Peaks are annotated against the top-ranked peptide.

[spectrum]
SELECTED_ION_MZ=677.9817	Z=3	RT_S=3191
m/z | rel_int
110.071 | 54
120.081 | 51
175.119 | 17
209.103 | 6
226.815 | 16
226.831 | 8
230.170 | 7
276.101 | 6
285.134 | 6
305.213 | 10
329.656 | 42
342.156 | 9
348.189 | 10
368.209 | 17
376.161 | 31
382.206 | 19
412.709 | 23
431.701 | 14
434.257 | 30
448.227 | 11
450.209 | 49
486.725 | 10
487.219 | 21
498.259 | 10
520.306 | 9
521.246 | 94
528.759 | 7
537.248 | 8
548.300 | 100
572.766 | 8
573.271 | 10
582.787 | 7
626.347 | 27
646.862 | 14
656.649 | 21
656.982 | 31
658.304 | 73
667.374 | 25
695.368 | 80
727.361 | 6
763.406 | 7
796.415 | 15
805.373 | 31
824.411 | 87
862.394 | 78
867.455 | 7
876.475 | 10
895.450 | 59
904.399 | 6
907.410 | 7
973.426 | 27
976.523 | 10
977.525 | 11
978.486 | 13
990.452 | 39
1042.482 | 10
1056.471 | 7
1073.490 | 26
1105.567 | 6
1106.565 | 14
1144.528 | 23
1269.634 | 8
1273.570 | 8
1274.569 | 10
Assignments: y1 +R (175.12), y3 +GW[+31.9898] (450.21), y4 +A (521.25), y5 +H (658.30), y5++ (329.66), y6 +F (805.37), y7 +G (862.39), y7++ (431.70), y8 +Q (990.45), b1 +[+304.2071]-E (434.26), b2 +N (548.30), b3 +F (695.37), b4 +E (824.41), b5 +A (895.45), b6 +M[+15.9949] (1042.48), y2-NH3 (376.16), y8-NH3 (973.43), y8-NH3++ (487.22), y9-CH4SO (1073.49), y10-CH4SO (1144.53), y11-CH4SO (1273.57), b6-CH4SO (978.49), a2 (520.31), a3 (667.37), a4 (796.42), a5 (867.46), precursor-CH4SO+++ (656.65), HA internal (209.10), M[+15.9949]Q internal (276.10), FH internal (285.13), GFH internal (342.16), Imm-H (110.07), Imm-F (120.08), cleaved tag (305.21), precursor-CH4SO+++ M+1 (656.98), y11-CH4SO M+1 (1274.57)
Peptide: [+304.2071]-ENFEAM[+15.9949]QGFHAGW[+31.9898]R
Conf.: 90%
Could also be: none found
Calculated monoisotopic mass: 2030.9229 Da
Precursor mass error: +0.2 ppm
Cleavages seen: 12 of 13
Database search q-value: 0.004
Measured neutral mass: 2030.923 Da

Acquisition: Digest: trypsin. The spectra were recorded on Orbitrap Fusion Lumos.